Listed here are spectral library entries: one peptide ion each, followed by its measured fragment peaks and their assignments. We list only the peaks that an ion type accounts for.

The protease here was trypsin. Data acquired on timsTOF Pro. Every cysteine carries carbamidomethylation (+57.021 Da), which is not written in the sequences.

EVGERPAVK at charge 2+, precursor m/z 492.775
201.126(14) a2
246.180(15) y2
343.170(34) internal GER
397.169(15) b4-18
414.265(60) y4
428.254(60) y8^2
543.282(12) a5
553.273(88) b5-18
553.347(37) y5-17
570.371(78) y5
571.289(106) b5
681.399(55) y6-18
699.408(49) y6
711.376(62) a7
721.357(163) b7-18
738.419(35) y7-18
739.376(226) b7
756.431(1000) y7
810.442(220) a8
820.427(185) b8-18
838.438(306) b8
855.491(138) y8
984.542(823) precursor
P(correct): 99%

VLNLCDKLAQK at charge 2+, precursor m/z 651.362
327.199(197) b3
440.286(132) b4
536.772(93) y9-17^2
587.386(86) y5
702.413(116) y6
862.445(367) y7
956.523(71) b8
975.529(142) y8
1009.544(85) b9-18
1089.570(1000) y9
1202.663(446) y10
P(correct): 99%

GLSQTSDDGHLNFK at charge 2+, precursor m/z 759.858
294.180(32) y2
368.189(16) b4-18
408.221(46) y3
469.239(12) b5-18
470.225(24) b5-17
487.247(35) b5
521.301(52) y4
567.265(37) y10^2
622.288(31) y11-18^2
622.773(49) y11-17^2
715.385(77) y6
830.407(102) y7
945.432(48) y8
980.415(10) b10-18
998.416(32) b10
1015.439(12) y9-17
1032.469(193) y9
1111.476(32) b11
1115.515(20) y10-18
1133.521(196) y10
1225.544(67) b12
1261.559(106) y11
1330.572(59) y12-18
1348.617(365) y12
1461.689(17) y13
1518.710(1000) precursor
P(correct): 99%

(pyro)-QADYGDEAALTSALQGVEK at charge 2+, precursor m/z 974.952
258.140(207) y2-18
276.152(156) y2
433.170(128) a4
461.169(548) b4
518.189(189) b5
560.300(148) y5
633.218(165) b6
744.433(200) y7
762.256(1000) b7
831.463(511) y8
833.292(693) b8
904.331(644) b9
932.512(150) y9
965.950(115) precursor-18^2
1017.418(578) b10
1045.581(536) y10
1098.631(159) y11-18
1116.618(803) y11
1187.655(470) y12
1316.704(203) y13
P(correct): 99%